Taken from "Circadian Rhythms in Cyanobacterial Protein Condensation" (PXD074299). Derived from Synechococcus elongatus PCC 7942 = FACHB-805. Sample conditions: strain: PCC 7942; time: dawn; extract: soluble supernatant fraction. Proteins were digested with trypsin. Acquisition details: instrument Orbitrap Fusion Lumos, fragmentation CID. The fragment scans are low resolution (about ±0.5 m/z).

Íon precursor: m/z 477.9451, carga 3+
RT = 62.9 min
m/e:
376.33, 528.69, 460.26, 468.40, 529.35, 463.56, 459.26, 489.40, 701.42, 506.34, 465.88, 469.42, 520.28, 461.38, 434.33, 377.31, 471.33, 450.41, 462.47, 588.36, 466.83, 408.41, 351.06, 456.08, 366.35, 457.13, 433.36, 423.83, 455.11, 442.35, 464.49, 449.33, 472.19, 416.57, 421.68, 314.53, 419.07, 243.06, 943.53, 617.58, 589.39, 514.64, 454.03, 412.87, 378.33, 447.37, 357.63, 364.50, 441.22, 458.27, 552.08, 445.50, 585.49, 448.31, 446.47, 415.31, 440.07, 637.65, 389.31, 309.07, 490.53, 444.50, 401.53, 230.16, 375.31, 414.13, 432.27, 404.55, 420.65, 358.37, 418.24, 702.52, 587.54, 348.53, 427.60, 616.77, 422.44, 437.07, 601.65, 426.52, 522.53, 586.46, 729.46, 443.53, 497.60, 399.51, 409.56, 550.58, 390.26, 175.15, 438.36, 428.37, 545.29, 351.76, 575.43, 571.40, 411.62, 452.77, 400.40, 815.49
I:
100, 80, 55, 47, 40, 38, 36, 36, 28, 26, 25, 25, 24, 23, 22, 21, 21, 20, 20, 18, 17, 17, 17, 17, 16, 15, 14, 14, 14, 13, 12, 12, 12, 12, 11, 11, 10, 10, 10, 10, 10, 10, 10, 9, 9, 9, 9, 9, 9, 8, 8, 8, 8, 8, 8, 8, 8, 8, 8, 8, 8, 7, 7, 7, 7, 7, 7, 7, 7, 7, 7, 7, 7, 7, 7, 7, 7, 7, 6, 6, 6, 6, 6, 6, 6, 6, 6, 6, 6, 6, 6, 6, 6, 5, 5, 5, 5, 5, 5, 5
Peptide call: [TMT6plex]-GGDELNQIK[TMT6plex]
Match confidence: 99%
Modifications: a TMT 6/10/11-plex tag on the N-terminus and a TMT 6/10/11-plex tag on K9 | Formula: C56[13C]8H108N14[15N]2O20 | Mass error: -0.0 ppm | Share of listed intensity explained: 31% | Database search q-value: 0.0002 | From protein: Glucose/Sorbosone dehydrogenase domain-containing protein (Synpcc7942_1791, Q31M98) | Protein's organism: Synechococcus elongatus | Measured neutral mass: 1430.813 Da | Order taken from the database: G1-D3
Matched peaks:
ion	m/z
y1	376.33
y2	489.40
y3	617.58
y4++	366.35
b3	459.26
b4	588.36
b5	701.42
b6	815.49
b6++	408.41
b7	943.53
b8++	528.69
b7-H2O++	463.56
y1 13C	377.31
y2 13C	490.53
b5 13C	702.52